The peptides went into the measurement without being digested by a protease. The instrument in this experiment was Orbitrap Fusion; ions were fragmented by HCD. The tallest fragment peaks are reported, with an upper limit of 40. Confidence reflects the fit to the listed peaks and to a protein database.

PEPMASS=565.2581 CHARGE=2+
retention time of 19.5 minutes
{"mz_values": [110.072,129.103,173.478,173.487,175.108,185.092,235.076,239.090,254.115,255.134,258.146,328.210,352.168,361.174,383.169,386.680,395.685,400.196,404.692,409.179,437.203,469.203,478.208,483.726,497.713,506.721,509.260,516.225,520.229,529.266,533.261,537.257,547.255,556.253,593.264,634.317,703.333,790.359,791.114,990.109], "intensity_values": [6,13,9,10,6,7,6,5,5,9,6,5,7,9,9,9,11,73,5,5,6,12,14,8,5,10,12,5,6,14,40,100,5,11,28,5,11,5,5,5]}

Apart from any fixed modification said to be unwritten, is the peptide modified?
Yes. On the peptide: oxidation on M8.

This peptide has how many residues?
10 residues.

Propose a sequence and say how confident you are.
RQDHPSSM[+15.9949]GV
Confidence: high, 99%
Other candidates: n/a

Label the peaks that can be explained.
110.072 → imm H
175.108 → y2
185.092 → int PS
235.076 → int SM[+15.9949]
258.146 → y3-CH4SO
352.168 → b6-H2O 2+
361.174 → b6 2+
383.169 → b3-NH3
395.685 → b7-H2O 2+
400.196 → b3
404.692 → b7 2+
409.179 → y4
469.203 → b8-H2O 2+
478.208 → b8 2+
497.713 → b9-H2O 2+
506.721 → b9 2+
509.260 → a4
520.229 → b4-NH3
529.266 → y6-CH4SO
533.261 → p-CH4SO 2+
537.257 → b4
556.253 → p-H2O 2+
593.264 → y6
634.317 → b5
703.333 → b6-H2O
790.359 → b7-H2O

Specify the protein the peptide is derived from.
RNA-binding protein EWS (EWSR1, Q01844), residues 268 to 277.

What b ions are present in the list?
b3, b4, b5, b6, b7, b8 and b9.

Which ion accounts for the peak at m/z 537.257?
The signal at m/z 537.257 corresponds to b4, namely the first 4 residues (RQDH), charge 1+.